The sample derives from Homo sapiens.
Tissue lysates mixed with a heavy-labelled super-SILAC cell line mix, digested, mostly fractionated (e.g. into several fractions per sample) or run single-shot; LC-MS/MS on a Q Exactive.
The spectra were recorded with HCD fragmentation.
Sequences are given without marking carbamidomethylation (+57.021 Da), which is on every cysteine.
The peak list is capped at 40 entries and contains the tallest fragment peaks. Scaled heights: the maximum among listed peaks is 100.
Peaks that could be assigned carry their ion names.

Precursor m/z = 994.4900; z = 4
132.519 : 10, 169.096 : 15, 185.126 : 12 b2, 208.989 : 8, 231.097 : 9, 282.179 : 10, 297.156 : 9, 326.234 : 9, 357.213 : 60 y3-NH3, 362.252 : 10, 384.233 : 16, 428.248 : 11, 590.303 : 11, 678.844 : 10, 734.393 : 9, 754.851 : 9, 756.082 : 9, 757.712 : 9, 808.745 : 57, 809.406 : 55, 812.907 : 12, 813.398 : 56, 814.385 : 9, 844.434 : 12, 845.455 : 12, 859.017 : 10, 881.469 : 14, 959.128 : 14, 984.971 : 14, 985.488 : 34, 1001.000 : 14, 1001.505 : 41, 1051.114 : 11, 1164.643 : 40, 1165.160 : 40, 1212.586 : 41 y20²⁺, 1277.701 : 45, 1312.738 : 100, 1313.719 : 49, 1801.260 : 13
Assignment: LAECKKQHQEVISVYRMHLLYAVQGQ(+0.98)MDEDVQK
Probability correct: 0.15
Alternative assignments: LAECKKQHQEVISVYRMHLLYAVQ(+0.98)GQMDEDVQK (prob. 0.15); LAECKKQHQEVISVYRMHLLYAVQGQMDEDVQ(+0.98)K (prob. 0.15)
Neutral mass: 3973.931 Da